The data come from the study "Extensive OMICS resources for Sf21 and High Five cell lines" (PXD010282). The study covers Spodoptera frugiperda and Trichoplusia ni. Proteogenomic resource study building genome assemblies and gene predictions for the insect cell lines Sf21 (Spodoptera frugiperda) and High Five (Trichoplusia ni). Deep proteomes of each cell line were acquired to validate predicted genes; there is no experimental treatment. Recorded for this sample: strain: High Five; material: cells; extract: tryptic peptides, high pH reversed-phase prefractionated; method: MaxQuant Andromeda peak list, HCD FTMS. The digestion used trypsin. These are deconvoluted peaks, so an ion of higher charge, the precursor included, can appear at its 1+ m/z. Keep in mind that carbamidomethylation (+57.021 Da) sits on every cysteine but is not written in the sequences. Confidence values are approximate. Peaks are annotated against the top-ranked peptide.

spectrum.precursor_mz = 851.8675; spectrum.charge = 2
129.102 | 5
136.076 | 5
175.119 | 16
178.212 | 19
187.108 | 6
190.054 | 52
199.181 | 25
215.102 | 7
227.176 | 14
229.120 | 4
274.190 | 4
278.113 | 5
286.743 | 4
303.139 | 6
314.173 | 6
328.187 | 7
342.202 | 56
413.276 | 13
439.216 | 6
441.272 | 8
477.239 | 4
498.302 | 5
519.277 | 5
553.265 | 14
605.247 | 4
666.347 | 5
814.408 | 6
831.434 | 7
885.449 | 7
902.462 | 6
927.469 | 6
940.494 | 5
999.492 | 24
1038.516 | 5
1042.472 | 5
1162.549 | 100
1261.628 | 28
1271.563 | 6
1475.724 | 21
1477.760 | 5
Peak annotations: 439.216: y3 +YEK | 553.265: y4 +N | 666.347: y5 +I | 927.469: y7 +FN | 1042.472: y8 +D | 1271.563: y10 +ND | 190.054: b1 +[Acetyl]-M[Oxidation] | 303.139: b2 +I | 129.102: y1-H2O | 136.076: Y immonium
Match: [Acetyl]-M[Oxidation]IENDDFNINYEK 0.99
Elemental formula: C73H107N17O28S
Calculated monoisotopic mass: 1701.7192 Da
Cleavages seen: 8 of 12
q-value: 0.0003
Protein match: Alpha N-terminal protein methyltransferase 1 (LOC113501555, A0A7E5WD14)
Protein positions: 1-13
Organism: Trichoplusia ni
Neutral mass: 1701.720 Da